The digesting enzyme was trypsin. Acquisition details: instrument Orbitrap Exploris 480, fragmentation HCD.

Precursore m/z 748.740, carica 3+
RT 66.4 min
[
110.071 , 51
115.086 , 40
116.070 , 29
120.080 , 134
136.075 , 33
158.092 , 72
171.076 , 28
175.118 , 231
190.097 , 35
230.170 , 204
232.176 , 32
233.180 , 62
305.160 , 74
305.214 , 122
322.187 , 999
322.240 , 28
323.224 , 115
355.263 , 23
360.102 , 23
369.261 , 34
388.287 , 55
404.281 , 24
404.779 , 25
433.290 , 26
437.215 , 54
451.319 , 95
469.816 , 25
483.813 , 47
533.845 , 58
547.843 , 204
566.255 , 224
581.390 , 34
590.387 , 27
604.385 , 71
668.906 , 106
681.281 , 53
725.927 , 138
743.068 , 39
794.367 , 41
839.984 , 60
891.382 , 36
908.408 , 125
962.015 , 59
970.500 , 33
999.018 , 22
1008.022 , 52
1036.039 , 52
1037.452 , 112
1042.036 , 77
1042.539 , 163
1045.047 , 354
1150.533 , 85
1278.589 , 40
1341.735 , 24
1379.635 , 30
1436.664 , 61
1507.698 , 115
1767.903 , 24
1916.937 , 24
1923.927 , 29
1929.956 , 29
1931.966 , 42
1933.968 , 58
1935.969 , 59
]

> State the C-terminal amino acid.
Arginine (R).

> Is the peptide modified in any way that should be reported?
Yes, report a TMTpro tag on the N-terminus and a TMTpro tag on K1.

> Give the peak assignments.
120.08 -> immonium F, 158.09 -> y1-NH3, 175.12 -> y1, 305.16 -> y2-NH3, 305.21 -> cleaved tag, 322.19 -> y2, 360.10 -> DED internal, 369.26 -> b1++, 404.78 -> b2++, 433.29 -> b3++, 437.22 -> y3, 483.81 -> b4++, 547.84 -> b5++, 566.26 -> y4, 604.39 -> b6++, 668.91 -> b7++, 681.28 -> y5, 725.93 -> b8++, 743.07 -> parent-NH3+++, 794.37 -> y6, 839.98 -> b10++, 891.38 -> y7-NH3, 908.41 -> y7, 962.02 -> b12++, 1037.45 -> y8, 1150.53 -> y9, 1278.59 -> y10, 1379.64 -> y11, 1436.66 -> y12, 1507.70 -> y13

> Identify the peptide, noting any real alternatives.
(+304.21)-K(+304.21)AGTQIENIDEDFR 99%

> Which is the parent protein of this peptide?
Alpha-actinin-4 (ACTN4, O43707), residues 66 to 79.

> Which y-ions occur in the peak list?
y1, y2, y3, y4, y5, y6, y7, y8, y9, y10, y11, y12 and y13.